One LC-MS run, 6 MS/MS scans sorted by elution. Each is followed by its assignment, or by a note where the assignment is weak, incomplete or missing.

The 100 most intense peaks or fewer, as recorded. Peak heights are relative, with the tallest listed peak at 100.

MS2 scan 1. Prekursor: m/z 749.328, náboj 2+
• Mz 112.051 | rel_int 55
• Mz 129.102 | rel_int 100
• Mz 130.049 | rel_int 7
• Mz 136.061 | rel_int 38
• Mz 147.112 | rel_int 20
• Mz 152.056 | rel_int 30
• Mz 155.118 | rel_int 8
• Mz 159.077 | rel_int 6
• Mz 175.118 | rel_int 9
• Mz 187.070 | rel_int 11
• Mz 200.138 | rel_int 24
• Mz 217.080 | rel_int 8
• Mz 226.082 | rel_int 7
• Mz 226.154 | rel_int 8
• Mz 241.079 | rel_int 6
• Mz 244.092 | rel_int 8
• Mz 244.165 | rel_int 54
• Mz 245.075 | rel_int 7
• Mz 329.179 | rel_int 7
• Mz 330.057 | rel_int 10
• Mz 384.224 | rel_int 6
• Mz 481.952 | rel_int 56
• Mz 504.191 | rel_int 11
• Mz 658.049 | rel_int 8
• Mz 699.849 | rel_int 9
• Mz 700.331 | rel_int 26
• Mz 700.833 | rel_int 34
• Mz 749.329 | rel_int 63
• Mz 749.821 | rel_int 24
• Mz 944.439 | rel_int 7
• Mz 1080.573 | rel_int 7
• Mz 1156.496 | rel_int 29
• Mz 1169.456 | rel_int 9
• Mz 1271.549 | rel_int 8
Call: KAEGAATEEEGT[+79.9663]PK, probability 85%; KAEGAAT[+79.9663]EEEGTPK, probability 5%
Positional isomers that this scan does not fully resolve.
Annotation for the leading candidate: 129.102 y1-H2O, 244.165 y2, 700.833 p-H3PO4^2+ isotope, 1156.496 b12-H3PO4, 700.331 p-H3PO4^2+, 200.138 b2, 147.112 y1, 1169.456 y11, 1271.549 y13-H3PO4, 226.154 y2-H2O, 329.179 b3, 384.224 y4-H3PO4

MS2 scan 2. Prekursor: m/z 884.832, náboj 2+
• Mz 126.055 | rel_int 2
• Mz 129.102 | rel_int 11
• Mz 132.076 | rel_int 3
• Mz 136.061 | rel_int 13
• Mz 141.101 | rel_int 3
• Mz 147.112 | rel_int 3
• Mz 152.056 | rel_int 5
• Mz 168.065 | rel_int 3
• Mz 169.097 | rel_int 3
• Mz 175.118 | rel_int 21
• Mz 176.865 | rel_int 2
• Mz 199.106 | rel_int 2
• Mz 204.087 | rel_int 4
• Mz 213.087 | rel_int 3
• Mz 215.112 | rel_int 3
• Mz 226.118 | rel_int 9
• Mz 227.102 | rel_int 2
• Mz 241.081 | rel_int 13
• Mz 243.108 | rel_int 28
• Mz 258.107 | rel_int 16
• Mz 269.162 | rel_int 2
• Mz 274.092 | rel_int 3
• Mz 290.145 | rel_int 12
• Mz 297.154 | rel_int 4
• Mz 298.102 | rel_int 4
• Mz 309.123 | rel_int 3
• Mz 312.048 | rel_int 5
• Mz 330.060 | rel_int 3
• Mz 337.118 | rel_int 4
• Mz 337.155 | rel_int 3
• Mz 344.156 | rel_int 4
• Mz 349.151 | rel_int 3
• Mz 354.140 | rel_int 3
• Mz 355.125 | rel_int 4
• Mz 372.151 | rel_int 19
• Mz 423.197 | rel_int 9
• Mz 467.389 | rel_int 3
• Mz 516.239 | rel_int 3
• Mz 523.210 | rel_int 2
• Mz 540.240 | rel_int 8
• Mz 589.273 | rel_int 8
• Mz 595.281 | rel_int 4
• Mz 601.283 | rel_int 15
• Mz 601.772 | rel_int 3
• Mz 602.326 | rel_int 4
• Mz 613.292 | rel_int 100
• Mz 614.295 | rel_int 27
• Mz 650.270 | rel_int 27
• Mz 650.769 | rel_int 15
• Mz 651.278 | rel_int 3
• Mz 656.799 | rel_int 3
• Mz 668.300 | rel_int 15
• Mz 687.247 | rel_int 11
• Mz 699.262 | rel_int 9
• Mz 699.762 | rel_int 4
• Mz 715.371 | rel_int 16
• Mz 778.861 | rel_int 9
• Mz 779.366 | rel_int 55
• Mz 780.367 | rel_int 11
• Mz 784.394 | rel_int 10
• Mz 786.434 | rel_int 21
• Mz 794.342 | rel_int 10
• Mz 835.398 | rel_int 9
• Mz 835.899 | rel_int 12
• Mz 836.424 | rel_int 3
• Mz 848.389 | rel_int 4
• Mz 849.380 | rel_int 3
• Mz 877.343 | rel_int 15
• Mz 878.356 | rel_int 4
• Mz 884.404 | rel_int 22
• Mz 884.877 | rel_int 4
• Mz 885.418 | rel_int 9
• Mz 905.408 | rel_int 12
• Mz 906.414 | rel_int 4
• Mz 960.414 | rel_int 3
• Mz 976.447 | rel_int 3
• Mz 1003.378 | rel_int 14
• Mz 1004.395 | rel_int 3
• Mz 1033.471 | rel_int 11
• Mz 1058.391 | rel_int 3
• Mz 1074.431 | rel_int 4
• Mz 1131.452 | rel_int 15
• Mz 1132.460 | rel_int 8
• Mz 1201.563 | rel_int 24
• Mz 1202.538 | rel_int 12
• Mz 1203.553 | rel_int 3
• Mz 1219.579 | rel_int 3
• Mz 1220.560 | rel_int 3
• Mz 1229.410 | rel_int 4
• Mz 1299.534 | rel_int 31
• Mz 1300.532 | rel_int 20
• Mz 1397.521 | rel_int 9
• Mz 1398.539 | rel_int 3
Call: GGQEPAGAGS[+79.9663]PS[+79.9663]PPEDR, probability 99%
Annotation: 613.292 y5, 779.366 y7-H3PO4, 1299.534 y13-H3PO4, 243.108 b3, 614.295 y5 isotope, 650.270 y13-H3PO4^2+, 175.118 y1, 1300.532 y13-H3PO4 isotope, 372.151 b4, 258.107 internal QE, 1131.452 y11-H3PO4, 877.343 y7, 668.300 b8, 650.769 y13-H3PO4^2+ isotope, 1003.378 y9-H3PO4, 290.145 y2, 780.367 y7-H3PO4 isotope, 794.342 b10-H3PO4, 1397.521 y13, 699.262 y13^2+, 226.118 internal PAG, 540.240 b6, 1132.460 y11-H3PO4 isotope, 595.281 y5-H2O, 355.125 b4-NH3, 297.154 internal PAGA, 344.156 a4, 1229.410 y11, 1074.431 y10-H3PO4, 699.762 y13^2+ isotope, 1058.391 b12-H3PO4, 516.239 y4, 169.097 internal PA, 141.101 internal PA-CO, 215.112 a3, 354.140 b4-H2O, 523.210 b6-NH3, 227.102 internal EP, 199.106 internal EP-CO

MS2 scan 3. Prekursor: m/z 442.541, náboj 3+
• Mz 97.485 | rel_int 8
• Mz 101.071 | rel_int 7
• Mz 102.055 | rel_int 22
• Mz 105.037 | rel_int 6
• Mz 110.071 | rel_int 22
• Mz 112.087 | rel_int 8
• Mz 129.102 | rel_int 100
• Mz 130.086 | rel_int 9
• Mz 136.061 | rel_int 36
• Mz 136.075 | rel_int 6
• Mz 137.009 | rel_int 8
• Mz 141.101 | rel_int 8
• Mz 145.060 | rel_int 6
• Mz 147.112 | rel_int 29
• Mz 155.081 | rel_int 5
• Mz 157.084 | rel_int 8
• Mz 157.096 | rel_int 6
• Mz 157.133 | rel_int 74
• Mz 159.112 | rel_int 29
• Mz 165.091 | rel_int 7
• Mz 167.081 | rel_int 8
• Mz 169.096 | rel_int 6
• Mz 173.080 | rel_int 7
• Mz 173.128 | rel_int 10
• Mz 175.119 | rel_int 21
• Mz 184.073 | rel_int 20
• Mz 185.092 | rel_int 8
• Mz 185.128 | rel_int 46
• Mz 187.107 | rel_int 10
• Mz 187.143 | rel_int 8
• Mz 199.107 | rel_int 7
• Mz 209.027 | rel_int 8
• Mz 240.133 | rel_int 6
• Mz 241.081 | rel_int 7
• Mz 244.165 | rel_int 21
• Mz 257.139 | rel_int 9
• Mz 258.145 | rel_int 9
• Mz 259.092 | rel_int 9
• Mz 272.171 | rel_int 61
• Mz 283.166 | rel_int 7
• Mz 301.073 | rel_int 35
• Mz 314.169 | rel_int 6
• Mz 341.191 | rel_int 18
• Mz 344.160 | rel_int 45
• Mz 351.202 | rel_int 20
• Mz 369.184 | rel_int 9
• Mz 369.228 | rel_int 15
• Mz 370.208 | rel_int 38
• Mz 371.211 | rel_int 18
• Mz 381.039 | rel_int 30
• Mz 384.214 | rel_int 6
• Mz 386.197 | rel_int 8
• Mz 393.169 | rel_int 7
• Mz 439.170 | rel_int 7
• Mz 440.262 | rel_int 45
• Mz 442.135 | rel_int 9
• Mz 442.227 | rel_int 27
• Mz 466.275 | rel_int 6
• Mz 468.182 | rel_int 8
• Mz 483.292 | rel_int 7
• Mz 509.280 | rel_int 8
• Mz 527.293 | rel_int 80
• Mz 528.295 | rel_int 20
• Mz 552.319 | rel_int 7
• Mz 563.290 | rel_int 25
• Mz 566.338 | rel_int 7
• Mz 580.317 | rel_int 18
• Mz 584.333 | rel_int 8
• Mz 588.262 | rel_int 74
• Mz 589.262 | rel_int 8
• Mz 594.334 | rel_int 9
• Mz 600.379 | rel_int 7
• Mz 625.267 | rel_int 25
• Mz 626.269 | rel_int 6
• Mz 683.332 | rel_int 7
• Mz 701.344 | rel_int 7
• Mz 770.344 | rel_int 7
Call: KEQSDISVS[+79.9663]PR, probability 99%
Annotation: 527.293 y5-H3PO4, 588.262 b5, 272.171 y2, 440.262 y4-H3PO4, 625.267 y5, 102.055 imm E, 175.119 y1, 528.295 y5-H3PO4 isotope, 341.191 y3-H3PO4, 258.145 b2, 185.092 b3-NH3^2+, 589.262 b5 isotope, 386.197 b3, 112.087 imm R-NH3, 701.344 b6, 683.332 b6-H2O, 439.170 y3, 101.071 imm Q, 240.133 b2-H2O, 626.269 y5 isotope

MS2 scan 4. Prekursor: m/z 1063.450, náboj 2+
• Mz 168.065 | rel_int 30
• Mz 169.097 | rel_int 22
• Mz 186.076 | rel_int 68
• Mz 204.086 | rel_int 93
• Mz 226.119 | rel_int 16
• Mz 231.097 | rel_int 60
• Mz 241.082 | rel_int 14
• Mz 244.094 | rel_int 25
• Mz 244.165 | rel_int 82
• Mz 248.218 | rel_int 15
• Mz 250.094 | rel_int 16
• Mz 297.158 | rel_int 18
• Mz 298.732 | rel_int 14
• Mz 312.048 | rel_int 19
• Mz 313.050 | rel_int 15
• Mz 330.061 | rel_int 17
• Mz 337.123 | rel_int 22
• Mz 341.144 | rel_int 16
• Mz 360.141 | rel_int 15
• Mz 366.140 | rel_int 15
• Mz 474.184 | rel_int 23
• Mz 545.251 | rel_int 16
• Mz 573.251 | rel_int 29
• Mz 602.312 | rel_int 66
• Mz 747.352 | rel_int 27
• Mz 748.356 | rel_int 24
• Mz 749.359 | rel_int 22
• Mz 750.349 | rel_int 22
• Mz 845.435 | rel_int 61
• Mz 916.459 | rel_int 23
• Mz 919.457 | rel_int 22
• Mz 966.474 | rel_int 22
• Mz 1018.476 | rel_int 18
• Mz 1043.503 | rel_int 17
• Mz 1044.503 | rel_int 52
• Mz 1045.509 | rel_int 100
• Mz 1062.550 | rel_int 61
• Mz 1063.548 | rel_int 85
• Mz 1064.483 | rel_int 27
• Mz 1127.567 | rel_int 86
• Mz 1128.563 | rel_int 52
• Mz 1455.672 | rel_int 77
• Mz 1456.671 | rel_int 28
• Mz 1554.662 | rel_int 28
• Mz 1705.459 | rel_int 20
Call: TEENVSDGS[+79.9663]PNAGSVEQTPK, probability 65%; TEENVS[+79.9663]DGSPNAGSVEQTPK, probability 20%
Positional isomers that this scan does not fully resolve.
Annotation for the leading candidate: 1127.567 y11, 244.165 y2, 1455.672 y15-H3PO4, 602.312 y5, 845.435 y8, 231.097 b2, 1128.563 y11 isotope, 573.251 b5, 1456.671 y15-H3PO4 isotope, 244.094 internal EN, 474.184 b4, 545.251 a5, 360.141 b3

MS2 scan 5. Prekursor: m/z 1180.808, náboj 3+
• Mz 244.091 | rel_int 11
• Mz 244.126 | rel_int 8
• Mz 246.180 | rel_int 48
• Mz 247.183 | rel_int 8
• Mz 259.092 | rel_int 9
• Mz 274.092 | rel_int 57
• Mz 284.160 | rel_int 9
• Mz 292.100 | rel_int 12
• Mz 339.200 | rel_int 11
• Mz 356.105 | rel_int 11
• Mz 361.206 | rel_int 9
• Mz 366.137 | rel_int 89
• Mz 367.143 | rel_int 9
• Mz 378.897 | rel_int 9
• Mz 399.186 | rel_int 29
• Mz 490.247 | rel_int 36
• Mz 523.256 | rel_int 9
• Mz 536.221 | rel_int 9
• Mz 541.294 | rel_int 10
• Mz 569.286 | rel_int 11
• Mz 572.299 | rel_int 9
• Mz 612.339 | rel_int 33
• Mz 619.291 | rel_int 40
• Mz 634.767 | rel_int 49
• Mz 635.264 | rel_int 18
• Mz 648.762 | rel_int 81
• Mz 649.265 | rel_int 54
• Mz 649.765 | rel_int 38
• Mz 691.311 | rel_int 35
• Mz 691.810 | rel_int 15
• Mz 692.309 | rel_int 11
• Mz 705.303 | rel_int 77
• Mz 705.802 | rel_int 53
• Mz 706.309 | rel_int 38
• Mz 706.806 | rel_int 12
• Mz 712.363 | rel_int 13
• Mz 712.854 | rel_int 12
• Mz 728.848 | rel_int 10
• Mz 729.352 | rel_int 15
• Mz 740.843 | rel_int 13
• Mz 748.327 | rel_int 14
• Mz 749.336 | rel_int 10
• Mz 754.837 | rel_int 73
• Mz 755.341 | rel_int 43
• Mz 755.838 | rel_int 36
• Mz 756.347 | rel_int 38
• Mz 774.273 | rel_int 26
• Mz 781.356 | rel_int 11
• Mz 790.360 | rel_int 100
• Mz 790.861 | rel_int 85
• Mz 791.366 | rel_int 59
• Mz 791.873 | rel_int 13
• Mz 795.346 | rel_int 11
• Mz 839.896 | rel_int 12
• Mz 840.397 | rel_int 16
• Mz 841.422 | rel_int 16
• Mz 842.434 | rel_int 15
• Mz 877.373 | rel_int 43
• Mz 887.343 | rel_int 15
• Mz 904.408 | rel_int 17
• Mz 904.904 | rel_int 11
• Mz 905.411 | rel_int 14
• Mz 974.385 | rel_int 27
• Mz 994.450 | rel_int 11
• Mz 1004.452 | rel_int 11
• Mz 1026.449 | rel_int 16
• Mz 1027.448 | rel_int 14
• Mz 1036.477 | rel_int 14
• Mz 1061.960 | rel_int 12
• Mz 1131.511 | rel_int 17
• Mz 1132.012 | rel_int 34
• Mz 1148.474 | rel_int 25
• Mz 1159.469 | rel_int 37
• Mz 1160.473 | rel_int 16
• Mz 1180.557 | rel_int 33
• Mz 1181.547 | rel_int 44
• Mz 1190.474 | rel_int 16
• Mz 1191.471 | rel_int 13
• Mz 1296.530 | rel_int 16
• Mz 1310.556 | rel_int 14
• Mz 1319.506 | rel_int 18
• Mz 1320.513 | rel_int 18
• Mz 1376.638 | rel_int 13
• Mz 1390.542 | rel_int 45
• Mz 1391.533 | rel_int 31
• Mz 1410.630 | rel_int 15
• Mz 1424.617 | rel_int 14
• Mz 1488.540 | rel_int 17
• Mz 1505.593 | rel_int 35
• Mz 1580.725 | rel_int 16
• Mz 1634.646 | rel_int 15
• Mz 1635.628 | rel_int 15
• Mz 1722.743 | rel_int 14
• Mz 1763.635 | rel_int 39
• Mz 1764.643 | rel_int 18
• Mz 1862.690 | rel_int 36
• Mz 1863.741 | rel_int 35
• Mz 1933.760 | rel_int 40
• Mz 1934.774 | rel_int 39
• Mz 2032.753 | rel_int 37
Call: C[+57.0215]GS[+79.9663]GPVHISGQHLVAVEEDAES[+79.9663]EDEEEEDVK, probability 90%; C[+57.0215]GSGPVHIS[+79.9663]GQHLVAVEEDAES[+79.9663]EDEEEEDVK, probability 5%
Positional isomers that this scan does not fully resolve.
Annotation for the leading candidate: 790.360 b8-H3PO4, 791.366 b8-H3PO4 isotope, 246.180 y2, 1390.542 y12-H3PO4, 877.373 y7, 619.291 y5, 1933.760 y17-H3PO4, 1763.635 y15-H3PO4, 1934.774 y17-H3PO4 isotope, 490.247 y4, 1862.690 y16-H3PO4, 1505.593 y13-H3PO4, 1391.533 y12-H3PO4 isotope, 974.385 y8-H2O, 1764.643 y15-H3PO4 isotope, 1319.506 y11-H3PO4, 1320.513 y11-H3PO4 isotope, 1488.540 y12, 1580.725 b15, 840.397 b16^2+, 1190.474 y10-H3PO4, 1634.646 y14-H3PO4, 748.327 y6, 1191.471 y10-H3PO4 isotope, 749.336 y6 isotope, 361.206 y3, 247.183 y2 isotope

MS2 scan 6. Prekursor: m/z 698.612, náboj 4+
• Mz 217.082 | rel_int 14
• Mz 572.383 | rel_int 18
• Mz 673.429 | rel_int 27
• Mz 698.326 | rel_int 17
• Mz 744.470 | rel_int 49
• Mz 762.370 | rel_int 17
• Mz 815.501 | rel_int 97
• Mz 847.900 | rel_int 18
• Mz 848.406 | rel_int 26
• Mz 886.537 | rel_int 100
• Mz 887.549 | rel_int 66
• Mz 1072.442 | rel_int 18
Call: TKEQAS[+79.9663]HLGGAVFSGAGNIAAATGLVKR, probability 40%; TKEQASHLGGAVFS[+79.9663]GAGNIAAATGLVKR, probability 30%; T[+79.9663]KEQASHLGGAVFSGAGNIAAATGLVKR, probability 20%
Positional isomers that this scan does not fully resolve.
Annotation for the leading candidate: 886.537 y9, 815.501 y8, 744.470 y7, 673.429 y6, 848.406 b18-H3PO4^2+ isotope, 572.383 y5, 1072.442 b10-NH3, 847.900 b18-H3PO4^2+, 762.370 b16-H3PO4^2+

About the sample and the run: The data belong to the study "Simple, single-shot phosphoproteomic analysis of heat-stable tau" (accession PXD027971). The study's record names Macaca mulatta and Rattus norvegicus. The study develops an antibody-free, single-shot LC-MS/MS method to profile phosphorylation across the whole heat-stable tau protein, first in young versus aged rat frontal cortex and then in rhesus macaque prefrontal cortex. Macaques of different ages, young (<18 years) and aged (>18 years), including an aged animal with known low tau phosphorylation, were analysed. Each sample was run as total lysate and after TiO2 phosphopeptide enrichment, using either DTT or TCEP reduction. The sample: material: dorsolateral prefrontal cortex; time: 19.5 years of age; age group: aged, low tau phosphorylation; extract: heat-stable fraction, TiO2 phosphopeptide enrichment. Proteins were subjected to digestion with trypsin. Analysis was carried out on Q Exactive.